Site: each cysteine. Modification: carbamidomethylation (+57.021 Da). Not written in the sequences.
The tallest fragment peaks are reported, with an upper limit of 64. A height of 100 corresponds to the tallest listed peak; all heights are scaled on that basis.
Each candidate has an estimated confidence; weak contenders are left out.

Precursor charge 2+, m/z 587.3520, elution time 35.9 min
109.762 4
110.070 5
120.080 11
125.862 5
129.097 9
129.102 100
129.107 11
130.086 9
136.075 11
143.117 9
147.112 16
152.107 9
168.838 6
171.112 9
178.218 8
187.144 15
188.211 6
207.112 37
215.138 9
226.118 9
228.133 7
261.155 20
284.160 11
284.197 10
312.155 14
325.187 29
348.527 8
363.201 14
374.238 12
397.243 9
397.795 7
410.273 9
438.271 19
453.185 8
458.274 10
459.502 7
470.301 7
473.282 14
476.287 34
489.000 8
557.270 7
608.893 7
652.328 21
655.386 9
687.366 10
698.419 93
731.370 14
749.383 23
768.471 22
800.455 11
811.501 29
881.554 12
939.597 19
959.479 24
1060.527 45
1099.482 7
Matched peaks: 147.112 y1 +K, 261.155 y2 +N, 374.238 y3 +I, 698.419 y6 +PNL, 811.501 y7 +I, 939.597 y8 +K, 470.301 y8 2+, 363.201 b3 +SFK, 476.287 b4 +I, 129.102 y1-H2O, 130.086 y1-NH3, 458.274 b4-H2O, 207.112 a2, 325.187 internal IPN, 438.271 internal IPNL, 120.080 F immonium
ID: SFKIPNLINK
Certainty: almost certain
Mods: none
Matched intensity: 51%
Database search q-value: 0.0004
From protein: Kdo domain containing protein (Fjoh_2518, A5FGY0)
Taxon: Flavobacterium johnsoniae
Residues the ladder does not order: S1-F2, P5-L7

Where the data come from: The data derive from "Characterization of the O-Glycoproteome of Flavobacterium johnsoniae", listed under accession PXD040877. Derived from Flavobacterium johnsoniae UW101. Sample conditions: strain: UW101; extract: SDS-PAGE gel bands, trypsin digest. Proteolytic enzyme: trypsin. MS/MS acquired on Orbitrap Fusion Lumos.